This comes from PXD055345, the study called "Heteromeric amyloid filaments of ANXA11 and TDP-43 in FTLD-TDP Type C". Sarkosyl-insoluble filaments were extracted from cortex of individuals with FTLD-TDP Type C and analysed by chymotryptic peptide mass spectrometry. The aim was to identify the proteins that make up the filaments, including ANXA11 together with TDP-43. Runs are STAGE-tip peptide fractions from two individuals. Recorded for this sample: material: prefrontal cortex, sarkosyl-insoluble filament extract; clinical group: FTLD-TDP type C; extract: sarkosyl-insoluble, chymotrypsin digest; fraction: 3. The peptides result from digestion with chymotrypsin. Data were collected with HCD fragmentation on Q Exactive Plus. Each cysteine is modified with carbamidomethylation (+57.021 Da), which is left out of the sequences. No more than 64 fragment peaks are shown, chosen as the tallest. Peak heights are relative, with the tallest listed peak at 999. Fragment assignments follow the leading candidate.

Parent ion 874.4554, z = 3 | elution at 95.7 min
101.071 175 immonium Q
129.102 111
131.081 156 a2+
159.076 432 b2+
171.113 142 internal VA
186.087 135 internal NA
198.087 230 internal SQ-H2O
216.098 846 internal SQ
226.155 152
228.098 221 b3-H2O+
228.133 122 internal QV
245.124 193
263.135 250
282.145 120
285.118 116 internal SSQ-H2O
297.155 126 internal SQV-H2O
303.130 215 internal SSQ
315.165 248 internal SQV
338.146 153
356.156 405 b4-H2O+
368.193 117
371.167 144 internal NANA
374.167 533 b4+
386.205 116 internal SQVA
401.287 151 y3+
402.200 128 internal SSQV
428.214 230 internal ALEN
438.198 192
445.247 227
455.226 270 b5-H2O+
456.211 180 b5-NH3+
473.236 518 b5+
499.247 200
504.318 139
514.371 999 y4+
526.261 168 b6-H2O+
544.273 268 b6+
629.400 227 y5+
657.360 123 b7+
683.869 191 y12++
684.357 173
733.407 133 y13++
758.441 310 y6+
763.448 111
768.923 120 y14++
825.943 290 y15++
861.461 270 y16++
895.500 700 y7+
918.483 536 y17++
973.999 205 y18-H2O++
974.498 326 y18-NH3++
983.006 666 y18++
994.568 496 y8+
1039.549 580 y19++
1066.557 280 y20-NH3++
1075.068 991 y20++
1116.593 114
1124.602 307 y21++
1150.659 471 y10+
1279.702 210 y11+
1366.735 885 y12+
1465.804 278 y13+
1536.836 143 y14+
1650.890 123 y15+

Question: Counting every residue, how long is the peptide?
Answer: Length: 25 residues.

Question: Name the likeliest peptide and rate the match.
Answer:
#1 ASSQVALENANAVSEGVVHEDLRLL, probability 99%

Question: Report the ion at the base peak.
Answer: The peak at m/z 514.371 is assigned to y4+, which represents the last 4 residues (LRLL), charge 1+.